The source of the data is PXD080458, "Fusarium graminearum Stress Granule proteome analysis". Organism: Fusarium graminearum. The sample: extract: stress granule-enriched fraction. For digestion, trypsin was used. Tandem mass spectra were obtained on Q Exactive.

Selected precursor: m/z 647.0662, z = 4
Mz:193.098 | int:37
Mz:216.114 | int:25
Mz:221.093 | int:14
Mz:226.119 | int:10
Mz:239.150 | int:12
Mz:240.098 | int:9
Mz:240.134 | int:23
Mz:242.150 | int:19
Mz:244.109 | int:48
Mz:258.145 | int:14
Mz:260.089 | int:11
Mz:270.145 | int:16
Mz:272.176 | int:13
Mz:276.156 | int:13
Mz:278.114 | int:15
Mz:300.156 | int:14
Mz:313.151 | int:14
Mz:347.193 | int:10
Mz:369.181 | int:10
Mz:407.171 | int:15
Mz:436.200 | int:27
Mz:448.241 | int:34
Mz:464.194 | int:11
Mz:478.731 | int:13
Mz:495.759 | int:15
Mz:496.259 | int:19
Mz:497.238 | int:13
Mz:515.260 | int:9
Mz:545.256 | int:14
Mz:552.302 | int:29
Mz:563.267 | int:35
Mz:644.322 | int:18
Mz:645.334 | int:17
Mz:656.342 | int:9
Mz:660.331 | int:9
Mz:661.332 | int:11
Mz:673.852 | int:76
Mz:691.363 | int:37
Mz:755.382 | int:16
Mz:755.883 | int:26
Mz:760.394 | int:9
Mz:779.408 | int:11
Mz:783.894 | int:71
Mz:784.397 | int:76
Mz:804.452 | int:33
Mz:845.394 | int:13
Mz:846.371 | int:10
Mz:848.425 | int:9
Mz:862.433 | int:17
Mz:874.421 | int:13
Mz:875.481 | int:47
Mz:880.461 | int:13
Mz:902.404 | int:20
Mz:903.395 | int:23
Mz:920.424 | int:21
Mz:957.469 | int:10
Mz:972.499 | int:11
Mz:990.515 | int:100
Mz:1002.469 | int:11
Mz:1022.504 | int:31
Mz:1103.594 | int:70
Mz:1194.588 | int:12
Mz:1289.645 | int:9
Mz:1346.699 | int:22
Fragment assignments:
193.098,internal GY-CO
216.114,internal GW-CO
221.093,internal GY
239.150,b2-H2O
240.134,b2-NH3
244.109,internal GW
258.145,y2-H2O
260.089,internal SDG
276.156,y2
278.114,internal GYG
300.156,internal IDA
347.193,y3
369.181,b3-NH3
407.171,internal YGW
448.241,y4
464.194,internal GYGW
495.759,y9²⁺
497.238,b4-NH3
545.256,y5-H2O
552.302,y10²⁺
563.267,y5
661.332,b5
673.852,y12²⁺
691.363,y6
755.382,y13²⁺
755.883,y13²⁺+i
783.894,y14²⁺
784.397,y14²⁺+i
804.452,y7
846.371,b7-NH3
875.481,y8
902.404,b8-H2O
972.499,y9-H2O
990.515,y9
1103.594,y10
1346.699,y12
Sequence: QKEQFSDGVGYGWIDALKDTAEK (99%)
Chemical formula: C115H173N29O39 | Monoisotopic mass: 2584.2445 Da | Taxon: Gibberella zeae | Observed mass: 2584.236 Da